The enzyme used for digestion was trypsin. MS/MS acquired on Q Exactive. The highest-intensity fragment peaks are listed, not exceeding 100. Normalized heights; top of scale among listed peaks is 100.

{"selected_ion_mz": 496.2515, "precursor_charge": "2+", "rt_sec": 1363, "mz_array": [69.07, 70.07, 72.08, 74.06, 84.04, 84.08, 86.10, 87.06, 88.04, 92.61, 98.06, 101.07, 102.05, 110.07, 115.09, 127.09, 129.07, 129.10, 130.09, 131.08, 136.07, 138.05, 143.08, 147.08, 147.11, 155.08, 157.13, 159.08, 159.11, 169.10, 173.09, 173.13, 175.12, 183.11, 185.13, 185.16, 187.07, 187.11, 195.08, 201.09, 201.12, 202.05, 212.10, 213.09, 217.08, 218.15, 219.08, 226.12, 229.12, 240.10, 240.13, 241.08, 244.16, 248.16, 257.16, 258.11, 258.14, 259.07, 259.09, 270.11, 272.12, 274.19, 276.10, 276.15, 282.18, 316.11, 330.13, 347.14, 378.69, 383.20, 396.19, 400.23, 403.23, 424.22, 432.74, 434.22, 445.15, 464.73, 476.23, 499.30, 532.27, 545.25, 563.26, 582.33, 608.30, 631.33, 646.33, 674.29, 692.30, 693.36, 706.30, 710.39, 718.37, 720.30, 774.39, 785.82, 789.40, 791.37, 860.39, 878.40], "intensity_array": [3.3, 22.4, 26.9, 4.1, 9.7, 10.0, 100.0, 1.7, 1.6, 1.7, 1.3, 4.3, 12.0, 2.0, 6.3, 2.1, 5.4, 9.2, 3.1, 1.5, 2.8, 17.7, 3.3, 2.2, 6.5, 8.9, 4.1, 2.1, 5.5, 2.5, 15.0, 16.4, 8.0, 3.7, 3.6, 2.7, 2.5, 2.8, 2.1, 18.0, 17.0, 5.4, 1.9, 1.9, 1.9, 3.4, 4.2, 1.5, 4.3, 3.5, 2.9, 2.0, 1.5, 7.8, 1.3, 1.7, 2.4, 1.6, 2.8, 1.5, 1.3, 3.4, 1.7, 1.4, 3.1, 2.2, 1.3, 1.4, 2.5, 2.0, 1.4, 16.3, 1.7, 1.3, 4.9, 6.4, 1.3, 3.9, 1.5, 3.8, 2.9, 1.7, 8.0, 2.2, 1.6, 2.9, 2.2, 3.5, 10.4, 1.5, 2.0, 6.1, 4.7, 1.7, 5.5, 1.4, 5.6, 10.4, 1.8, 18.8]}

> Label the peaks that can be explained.
147.11 y1, 248.16 y2, 434.22 y4, 563.26 y5, 692.30 y6, 791.37 y7, 396.19 y7(2+), 878.40 y8, 201.12 b2, 129.10 y1-18, 130.09 y1-17, 545.25 y5-18, 674.29 y6-18, 860.39 y8-18, 183.11 b2-18, 282.18 b3-18, 173.13 a2, 159.08 internal EG-28, 159.11 internal SV-28, 169.10 internal SV-18, 187.07 internal EG, 187.11 internal SV, 229.12 internal VE, 241.08 internal EE-18, 259.09 internal EE, 316.11 internal EEG, 445.15 internal EEGE, 72.08 immonium V, 74.06 immonium T, 84.04 immonium E-18, 84.08 immonium K-17, 86.10 immonium L/I, 102.05 immonium E

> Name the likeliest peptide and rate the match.
ISVEEGETK [very high]
Likely co-fragmented peptide: AM[+15.9949]QM[+15.9949]VPQR (2+, m/z 496.74): 175.12 y1, 219.08 b2, 347.14 b3, 400.23 y3, 499.30 y4, 646.33 y5, 774.39 y6